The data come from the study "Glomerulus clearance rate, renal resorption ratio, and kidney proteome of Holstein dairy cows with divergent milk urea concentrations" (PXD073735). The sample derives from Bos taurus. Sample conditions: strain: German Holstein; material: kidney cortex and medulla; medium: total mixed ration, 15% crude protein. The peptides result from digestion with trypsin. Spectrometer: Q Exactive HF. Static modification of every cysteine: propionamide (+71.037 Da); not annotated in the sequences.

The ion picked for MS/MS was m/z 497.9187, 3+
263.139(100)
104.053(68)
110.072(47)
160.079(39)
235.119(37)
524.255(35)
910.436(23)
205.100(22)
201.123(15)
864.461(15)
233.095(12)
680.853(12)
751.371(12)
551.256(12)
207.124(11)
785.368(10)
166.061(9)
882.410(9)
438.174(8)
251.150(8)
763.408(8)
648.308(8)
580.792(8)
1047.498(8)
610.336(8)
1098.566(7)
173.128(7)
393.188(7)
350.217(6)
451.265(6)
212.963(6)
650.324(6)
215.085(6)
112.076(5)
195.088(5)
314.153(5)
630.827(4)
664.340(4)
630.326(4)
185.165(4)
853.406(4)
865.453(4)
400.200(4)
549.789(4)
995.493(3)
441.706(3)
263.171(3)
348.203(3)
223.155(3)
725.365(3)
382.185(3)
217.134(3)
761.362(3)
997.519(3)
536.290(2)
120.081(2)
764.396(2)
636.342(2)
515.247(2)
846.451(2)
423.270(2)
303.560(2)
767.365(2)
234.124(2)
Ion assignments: 104.053 (imm. M), 110.072 (imm. H), 120.081 (imm. F), 173.128 (internal TV-CO), 195.088 (internal HG), 201.123 (internal TV), 205.100 (a2), 207.124 (internal PH-CO), 215.085 (b2-H2O), 223.155 (internal IH-CO), 233.095 (b2), 235.119 (internal PH), 251.150 (internal IH), 263.139 (y2), 314.153 (b3-H2O), 348.203 (internal IPH), 350.217 (internal VIH), 382.185 (y3-H2O), 400.200 (y3), 441.706 (b9++), 451.265 (internal TVIH), 515.247 (y10-H2O++), 524.255 (y10++), 580.792 (y11++), 610.336 (y5), 630.326 (y12++), 630.827 (y12++ M+1), 680.853 (y13++), 725.365 (y6), 853.406 (y8), 882.410 (b9), 910.436 (y9), 995.493 (b10), 1047.498 (y10)
ID: MTVIHGGADIPHPF
Match confidence: 0.99
Alternatives: n/a
Elemental formula: C68H102N18O18S; Share of listed intensity explained: 71%; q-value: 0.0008; Protein match: Low-density lipoprotein receptor-related protein 2 (LRP2, F1N6H1); Protein positions: 593-606; Protein's organism: Bos taurus; Observed mass: 1490.734 Da; Specificity: one end was not made by the enzyme